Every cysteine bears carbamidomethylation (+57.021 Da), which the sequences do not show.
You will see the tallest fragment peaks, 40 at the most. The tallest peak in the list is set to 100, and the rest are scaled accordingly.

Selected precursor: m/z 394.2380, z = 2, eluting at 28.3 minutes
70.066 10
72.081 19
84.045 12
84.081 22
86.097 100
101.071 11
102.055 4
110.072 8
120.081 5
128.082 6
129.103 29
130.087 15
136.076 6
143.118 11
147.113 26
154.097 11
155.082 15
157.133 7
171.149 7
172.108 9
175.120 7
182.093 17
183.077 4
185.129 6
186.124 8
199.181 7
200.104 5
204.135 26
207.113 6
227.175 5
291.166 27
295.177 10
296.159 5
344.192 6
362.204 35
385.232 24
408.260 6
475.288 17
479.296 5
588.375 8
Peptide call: QALLASGK
Chance of being right: 0.99
Other possibilities: none
Mods: none | Formula: C34H62N10O11 | Error: +1.9 ppm | Explained intensity: 80% | Cleavages seen: 6 of 7 | Source protein: Mitochondrial 2-oxoglutarate/malate carrier protein (misc-1, P90992) | Observed mass: 786.461 Da | Stretches of unproven order: Q1-A2
Explained peaks:
70.066 10 unassigned
72.081 19 unassigned
84.045 12 immonium Q-NH3
84.081 22 immonium K-NH3
86.097 100 immonium L/I
101.071 11 a1
102.055 4 unassigned
110.072 8 unassigned
120.081 5 unassigned
128.082 6 unassigned
129.103 29 y1-H2O
130.087 15 y1-NH3
136.076 6 unassigned
143.118 11 unassigned
147.113 26 y1
154.097 11 unassigned
155.082 15 unassigned
157.133 7 internal-AL-CO
171.149 7 unassigned
172.108 9 a2
175.120 7 unassigned
182.093 17 b2-H2O
183.077 4 b2-NH3
185.129 6 internal-AL
186.124 8 y2-H2O
199.181 7 internal-LL-CO
200.104 5 b2
204.135 26 y2
207.113 6 unassigned
227.175 5 internal-LL
291.166 27 y3
295.177 10 b3-H2O
296.159 5 b3-NH3
344.192 6 y4-H2O
362.204 35 y4
385.232 24 precursor-H2O^2
408.260 6 b4-H2O
475.288 17 y5
479.296 5 b5-H2O
588.375 8 y6

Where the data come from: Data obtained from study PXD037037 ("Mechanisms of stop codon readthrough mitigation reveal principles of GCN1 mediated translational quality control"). Species in the dataset: Caenorhabditis elegans and Homo sapiens. Peptides were produced with trypsin as the protease. MS/MS on Q Exactive HF, fragmentation by HCD.